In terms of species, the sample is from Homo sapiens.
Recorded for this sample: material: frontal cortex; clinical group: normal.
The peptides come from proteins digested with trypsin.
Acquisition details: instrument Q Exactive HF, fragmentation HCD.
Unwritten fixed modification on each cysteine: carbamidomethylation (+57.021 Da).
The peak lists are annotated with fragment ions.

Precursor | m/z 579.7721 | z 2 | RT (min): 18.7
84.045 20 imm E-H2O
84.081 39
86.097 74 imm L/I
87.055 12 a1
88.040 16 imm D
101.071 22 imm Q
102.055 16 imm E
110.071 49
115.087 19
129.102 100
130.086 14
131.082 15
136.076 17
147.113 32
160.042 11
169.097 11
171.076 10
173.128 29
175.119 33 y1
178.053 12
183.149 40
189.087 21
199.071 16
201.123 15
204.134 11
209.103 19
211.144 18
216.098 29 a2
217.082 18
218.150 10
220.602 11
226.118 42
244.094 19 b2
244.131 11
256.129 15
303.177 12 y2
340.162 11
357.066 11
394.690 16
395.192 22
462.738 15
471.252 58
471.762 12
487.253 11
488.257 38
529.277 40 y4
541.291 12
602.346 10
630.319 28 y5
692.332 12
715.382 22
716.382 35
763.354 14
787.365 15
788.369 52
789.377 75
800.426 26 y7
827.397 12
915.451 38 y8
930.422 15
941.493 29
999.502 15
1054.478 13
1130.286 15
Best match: NEDGLTPEQR
ID confidence: secure, 99%
Other contenders: none
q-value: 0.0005 | Source protein: Visinin-like protein 1 (VSNL1, P62760) | Protein positions: 141-150 | Taxon: Homo sapiens | Precursor neutral mass: 1157.530 Da | Peptide ends: one end was not made by the enzyme